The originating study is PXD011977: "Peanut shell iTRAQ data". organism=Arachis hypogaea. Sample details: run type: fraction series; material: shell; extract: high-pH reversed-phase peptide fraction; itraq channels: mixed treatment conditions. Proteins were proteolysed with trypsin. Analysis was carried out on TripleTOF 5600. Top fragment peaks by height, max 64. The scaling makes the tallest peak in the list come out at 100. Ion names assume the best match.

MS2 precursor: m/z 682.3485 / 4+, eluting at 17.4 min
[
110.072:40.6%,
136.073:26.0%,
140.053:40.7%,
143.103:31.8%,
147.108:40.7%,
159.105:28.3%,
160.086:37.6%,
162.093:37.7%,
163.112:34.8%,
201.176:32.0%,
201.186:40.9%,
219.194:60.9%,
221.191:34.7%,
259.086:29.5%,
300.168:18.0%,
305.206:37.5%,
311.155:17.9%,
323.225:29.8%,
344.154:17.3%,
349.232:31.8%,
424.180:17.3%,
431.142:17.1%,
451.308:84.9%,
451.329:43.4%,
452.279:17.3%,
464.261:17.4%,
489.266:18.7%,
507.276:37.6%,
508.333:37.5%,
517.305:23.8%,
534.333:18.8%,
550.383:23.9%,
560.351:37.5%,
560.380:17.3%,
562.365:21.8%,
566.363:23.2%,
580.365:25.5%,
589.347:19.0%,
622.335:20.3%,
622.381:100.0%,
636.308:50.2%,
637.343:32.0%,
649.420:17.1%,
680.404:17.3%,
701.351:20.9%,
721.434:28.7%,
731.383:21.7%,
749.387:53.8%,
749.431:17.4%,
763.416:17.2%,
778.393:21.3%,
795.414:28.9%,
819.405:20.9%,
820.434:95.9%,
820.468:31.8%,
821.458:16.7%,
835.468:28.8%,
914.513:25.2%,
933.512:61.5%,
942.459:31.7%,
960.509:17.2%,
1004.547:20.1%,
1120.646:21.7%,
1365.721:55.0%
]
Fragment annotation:
y3	622.381
b5	820.434
y1	451.308
b6	933.512
b4	749.387
b3	636.308
b2	507.276
y4	721.434
b4-18	731.383
b7	1004.547
b2-18	489.266
Best match: [iTRAQ8plex]-SDELALASGEQGESVNNVGNK[iTRAQ8plex]
Posterior probability: 0.90
Close rivals: nothing close
Elemental formula: C99[13C]14H188N32[15N]2O43
Calculated monoisotopic mass: 2725.3980 Da
Mass error: -12.1 ppm
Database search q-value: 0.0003
Residues whose order the peaks leave open: S1-D2, S8-N17, G19-N20